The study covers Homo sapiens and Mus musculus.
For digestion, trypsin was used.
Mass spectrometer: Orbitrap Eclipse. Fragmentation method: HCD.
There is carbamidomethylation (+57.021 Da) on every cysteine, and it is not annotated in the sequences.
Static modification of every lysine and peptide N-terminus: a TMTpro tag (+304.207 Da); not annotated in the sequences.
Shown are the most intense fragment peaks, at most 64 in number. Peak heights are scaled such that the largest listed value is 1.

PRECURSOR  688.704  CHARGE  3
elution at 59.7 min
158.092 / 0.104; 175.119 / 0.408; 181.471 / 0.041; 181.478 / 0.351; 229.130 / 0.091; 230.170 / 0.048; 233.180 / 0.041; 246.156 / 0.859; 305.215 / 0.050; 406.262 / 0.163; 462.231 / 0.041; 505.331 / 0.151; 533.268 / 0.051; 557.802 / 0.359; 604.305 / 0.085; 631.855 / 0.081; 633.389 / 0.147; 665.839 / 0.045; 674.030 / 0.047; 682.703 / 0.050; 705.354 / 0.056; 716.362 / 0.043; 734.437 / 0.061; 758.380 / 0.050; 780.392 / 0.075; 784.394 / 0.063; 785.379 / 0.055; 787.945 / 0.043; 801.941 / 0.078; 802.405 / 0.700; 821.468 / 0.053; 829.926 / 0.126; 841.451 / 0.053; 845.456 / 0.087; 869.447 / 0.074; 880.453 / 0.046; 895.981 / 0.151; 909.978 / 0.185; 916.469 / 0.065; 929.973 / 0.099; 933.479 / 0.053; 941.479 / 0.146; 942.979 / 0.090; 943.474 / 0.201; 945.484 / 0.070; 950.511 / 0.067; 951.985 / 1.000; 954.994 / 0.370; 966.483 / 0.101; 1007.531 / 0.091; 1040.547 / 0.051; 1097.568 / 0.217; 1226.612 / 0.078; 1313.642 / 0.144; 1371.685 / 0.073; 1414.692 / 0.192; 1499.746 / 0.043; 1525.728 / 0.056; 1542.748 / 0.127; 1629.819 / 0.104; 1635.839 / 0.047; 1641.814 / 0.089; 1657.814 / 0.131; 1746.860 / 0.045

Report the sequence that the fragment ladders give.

In neutral form, the 3+ precursor at m/z 688.704 has a mass of 2063.090 Da.

y series, C-terminal residue first, counted from water plus a proton (19.018):
y1 175.119: +156.101 = R
y2 246.156: +71.037 = A
y4 462.231: +216.075 = possibly D + T, or E + S
y5 533.268: +71.037 = A
y6 604.305: +71.037 = A
y7 705.354: +101.049 = T
y8 802.405: +97.051 = P
End of the y ladder to MH+: 1261.69 = a gap, not read here

b ladder from the N-terminus, baseline proton = 1.007:
b1 406.262: +405.255 = T with the terminal +304.21
b2 505.331: +99.069 = V
b3 633.389: +128.058 = Q
b4 734.437: +101.048 = T
b5 821.468: +87.031 = S
b6 950.511: +129.043 = E
b7 1007.531: +57.020 = G

Between the cleavages of b 1007.531 and y 802.405, by the precursor mass: 255.17 = possibly R + V

Together the steps give TVQTSEG{255.17}PTAA{216.075}AR, with each open stretch written as its mass.

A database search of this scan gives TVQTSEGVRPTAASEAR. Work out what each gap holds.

VR accounts for the 255.17 gap (calc. 255.170).
SE accounts for the 216.075 gap (calc. 216.075).
Whole peptide: calculated 2063.093 Da, measured 2063.090.

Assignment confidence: very strong, 99%
Assigned peaks:
* 158.092 = y1-NH3
* 175.119 = y1
* 229.130 = y2-NH3
* 246.156 = y2
* 305.215 = tag ion
* 406.262 = b1
* 462.231 = y4
* 505.331 = b2
* 533.268 = y5
* 557.802 = y11++
* 604.305 = y6
* 631.855 = b9++
* 633.389 = b3
* 665.839 = y13++
* 682.703 = precursor-H2O+++
* 705.354 = y7
* 716.362 = y14++
* 734.437 = b4
* 780.392 = y15++
* 784.394 = y8-H2O
* 785.379 = y8-NH3
* 801.941 = b13++
* 802.405 = y8
* 821.468 = b5
* 829.926 = y16++
* 845.456 = b14++
* 909.978 = b15++
* 933.479 = b6-NH3
* 941.479 = y9-NH3
* 950.511 = b6
* 1007.531 = b7
* 1040.547 = y10-NH3
* 1097.568 = y11-NH3
* 1226.612 = y12-NH3
* 1313.642 = y13-NH3
* 1414.692 = y14-NH3
* 1542.748 = y15-NH3
* 1641.814 = y16-NH3